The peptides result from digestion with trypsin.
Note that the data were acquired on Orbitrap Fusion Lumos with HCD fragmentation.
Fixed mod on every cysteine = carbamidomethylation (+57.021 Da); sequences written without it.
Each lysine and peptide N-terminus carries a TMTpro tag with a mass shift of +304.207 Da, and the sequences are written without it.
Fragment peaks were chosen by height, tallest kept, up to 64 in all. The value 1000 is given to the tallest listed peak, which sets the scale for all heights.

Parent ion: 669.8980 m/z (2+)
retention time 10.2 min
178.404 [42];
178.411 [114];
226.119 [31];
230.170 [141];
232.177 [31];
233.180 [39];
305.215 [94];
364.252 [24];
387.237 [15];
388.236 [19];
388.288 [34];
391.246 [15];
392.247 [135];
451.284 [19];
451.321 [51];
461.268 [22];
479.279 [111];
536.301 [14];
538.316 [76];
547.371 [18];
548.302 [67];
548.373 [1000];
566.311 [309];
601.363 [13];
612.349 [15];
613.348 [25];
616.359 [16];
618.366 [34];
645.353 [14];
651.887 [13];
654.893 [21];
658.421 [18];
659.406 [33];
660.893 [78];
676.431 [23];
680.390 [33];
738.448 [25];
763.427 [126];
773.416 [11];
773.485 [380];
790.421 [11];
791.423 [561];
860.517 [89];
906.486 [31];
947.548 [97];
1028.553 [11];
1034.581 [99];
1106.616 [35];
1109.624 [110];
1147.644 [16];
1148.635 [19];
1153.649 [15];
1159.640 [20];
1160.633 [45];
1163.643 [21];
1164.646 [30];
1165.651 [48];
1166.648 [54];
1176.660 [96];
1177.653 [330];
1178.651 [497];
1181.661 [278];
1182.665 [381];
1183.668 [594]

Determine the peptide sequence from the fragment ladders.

Precursor: m/z 669.8980; charge: 2+; neutral mass: 1337.781 Da.

y series, reading in from the C-terminus, initial value water plus a proton (19.018):
y1 451.321: +432.303 = K(+304.21)
y2 548.373: +97.052 = P
y3 676.431: +128.058 = Q
y4 773.485: +97.054 = P
y5 860.517: +87.032 = S
y6 947.548: +87.031 = S
MH+ - last y ion: 391.24 = S with the terminal +304.21

b ions: N-terminus first, starting mass one proton (1.007):
b1 392.247: +391.240 = S with the terminal +304.21
b2 479.279: +87.032 = S
b3 566.311: +87.032 = S
b5 791.423: +225.112 = maybe P + Q; order not shown
Interval from the last b ion to the full peptide (MH+ less H2O): 529.36 = maybe K(+304.21) + P; order not shown

The spectrum is assigned to SSSPQPK, calculated mass 1337.780 Da.

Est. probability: 0.99
What each peak is: 451.321 y1 | 548.373 y2 | 676.431 y3 | 773.485 y4 | 860.517 y5 | 947.548 y6 | 392.247 b1 | 479.279 b2 | 566.311 b3 | 791.423 b5 | 658.421 y3-H2O | 659.406 y3-NH3 | 461.268 b2-H2O | 548.302 b3-H2O | 645.353 b4-H2O | 773.416 b5-H2O | 364.252 a1 | 451.284 a2 | 538.316 a3 | 763.427 a5 | 660.893 precursor-H2O^2 | 226.119 internal PQ | 305.215 whole tag